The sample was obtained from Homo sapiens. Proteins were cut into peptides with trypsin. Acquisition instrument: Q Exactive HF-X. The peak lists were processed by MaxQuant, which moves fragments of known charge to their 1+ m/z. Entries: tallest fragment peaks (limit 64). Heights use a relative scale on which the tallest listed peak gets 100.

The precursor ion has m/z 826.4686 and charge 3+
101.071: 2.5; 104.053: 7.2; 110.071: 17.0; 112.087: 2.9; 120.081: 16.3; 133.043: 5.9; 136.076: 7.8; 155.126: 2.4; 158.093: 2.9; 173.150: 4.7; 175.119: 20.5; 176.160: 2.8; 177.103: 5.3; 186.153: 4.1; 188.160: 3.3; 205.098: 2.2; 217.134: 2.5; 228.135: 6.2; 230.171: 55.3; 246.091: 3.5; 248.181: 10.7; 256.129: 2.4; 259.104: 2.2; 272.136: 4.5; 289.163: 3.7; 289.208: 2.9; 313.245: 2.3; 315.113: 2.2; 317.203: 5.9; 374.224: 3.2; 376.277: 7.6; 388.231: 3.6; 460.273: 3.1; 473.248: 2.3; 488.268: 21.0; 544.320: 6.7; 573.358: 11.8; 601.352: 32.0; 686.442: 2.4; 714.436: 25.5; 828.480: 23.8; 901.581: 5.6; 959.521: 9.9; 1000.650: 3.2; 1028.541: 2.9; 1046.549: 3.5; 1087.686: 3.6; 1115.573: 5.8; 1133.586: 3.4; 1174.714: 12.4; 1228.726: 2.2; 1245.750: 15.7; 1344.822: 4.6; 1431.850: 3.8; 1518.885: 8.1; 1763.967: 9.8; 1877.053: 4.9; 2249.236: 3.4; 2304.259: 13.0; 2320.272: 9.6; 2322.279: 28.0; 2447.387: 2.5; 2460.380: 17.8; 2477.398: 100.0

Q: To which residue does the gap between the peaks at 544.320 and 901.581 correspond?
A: The two peaks differ by 357.261; this matches lysine (K) with a TMT 6/10/11-plex tag, residue mass 357.258.

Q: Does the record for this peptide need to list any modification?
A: Yes. Modification list: a TMT 6/10/11-plex tag on the N-terminus and a TMT 6/10/11-plex tag on K15.

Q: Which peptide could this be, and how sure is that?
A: (tmt)-SGNIINMSSVASSVK(tmt)GVVNR 99%

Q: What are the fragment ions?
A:
104.053	imm M
112.087	imm R-NH3
158.093	y1-NH3
175.119	y1
228.135	NI internal
230.171	whole tag
246.091	NM internal
272.136	y2-NH3
289.163	y2
289.208	a1
317.203	b1
374.224	b2
388.231	y3
460.273	a3
488.268	b3
544.320	y5
573.358	a4
601.352	b4
686.442	a5
714.436	b5
828.480	b6
901.581	y6
959.521	b7
1000.650	y7
1028.541	b8-H2O
1046.549	b8
1087.686	y8
1115.573	b9-H2O
1133.586	b9
1174.714	y9
1228.726	y10-NH3
1245.750	y10
1344.822	y11
1431.850	y12
1518.885	y13
1763.967	y15
1877.053	y16
2477.398	p

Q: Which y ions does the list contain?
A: y1, y2, y3, y5, y6, y7, y8, y9, y10, y11, y12, y13, y15 and y16.

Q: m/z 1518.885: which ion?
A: m/z 1518.885 represents y13, namely the last 13 residues (SSVASSVKGVVNR), charge 1+.

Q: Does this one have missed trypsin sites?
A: 1, after K15.

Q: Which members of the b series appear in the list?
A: b1, b2, b3, b4, b5, b6, b7, b8 and b9.